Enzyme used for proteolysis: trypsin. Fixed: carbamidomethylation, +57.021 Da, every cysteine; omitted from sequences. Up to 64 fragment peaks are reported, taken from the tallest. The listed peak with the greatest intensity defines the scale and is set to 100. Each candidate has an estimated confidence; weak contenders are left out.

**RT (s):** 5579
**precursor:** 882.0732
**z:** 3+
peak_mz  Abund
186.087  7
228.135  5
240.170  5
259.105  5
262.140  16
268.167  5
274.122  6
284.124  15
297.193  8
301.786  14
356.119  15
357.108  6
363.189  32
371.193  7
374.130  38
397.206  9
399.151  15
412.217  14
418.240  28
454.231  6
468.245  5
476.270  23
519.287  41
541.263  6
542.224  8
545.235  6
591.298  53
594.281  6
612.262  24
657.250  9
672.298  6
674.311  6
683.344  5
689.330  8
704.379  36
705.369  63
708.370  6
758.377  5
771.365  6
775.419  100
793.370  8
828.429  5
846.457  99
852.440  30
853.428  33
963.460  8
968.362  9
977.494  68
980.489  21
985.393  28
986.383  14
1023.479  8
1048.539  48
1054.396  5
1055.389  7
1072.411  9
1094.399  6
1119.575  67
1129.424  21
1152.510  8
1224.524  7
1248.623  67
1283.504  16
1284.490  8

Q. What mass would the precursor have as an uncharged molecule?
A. The m/z less the proton mass (1.00728), all multiplied by 3, is 2643.198 Da.

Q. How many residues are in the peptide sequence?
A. Number of residues: 27.

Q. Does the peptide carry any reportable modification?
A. No, nothing to report.

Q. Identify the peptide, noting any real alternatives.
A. GNSDPADDNVSGPGIEAAMAALDLTDK, 99%

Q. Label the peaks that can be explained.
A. {"y2": 262.140, "y3": 363.189, "y4": 476.270, "y5": 591.298, "y6": 704.379, "y7": 775.419, "y8": 846.457, "y9": 977.494, "y10": 1048.539, "y11": 1119.575, "y12": 1248.623, "y15^2": 758.377, "b3": 259.105, "b4": 374.130, "b6": 542.224, "b7": 657.250, "b10": 985.393, "b11": 1072.411, "b12": 1129.424, "b14": 1283.504, "b4-H2O": 356.119, "b4-NH3": 357.108, "b10-NH3": 968.362, "b11-H2O": 1054.396, "b11-NH3": 1055.389, "int(PGI)": 268.167, "int(AAM)": 274.122, "int(DPA)": 284.124, "int(GIEA)": 371.193, "int(PGIE)": 397.206, "int(DPAD)": 399.151, "int(PGIEA)": 468.245, "int(PADDNV)": 612.262}

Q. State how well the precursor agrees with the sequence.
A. The calculated m/z comes out at 882.0729, for an error of +0.3 ppm.

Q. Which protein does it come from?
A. RNA 3'-terminal phosphate cyclase domain-containing protein (SMACR_01292, A0A8S8ZXJ5), residues 398 to 424.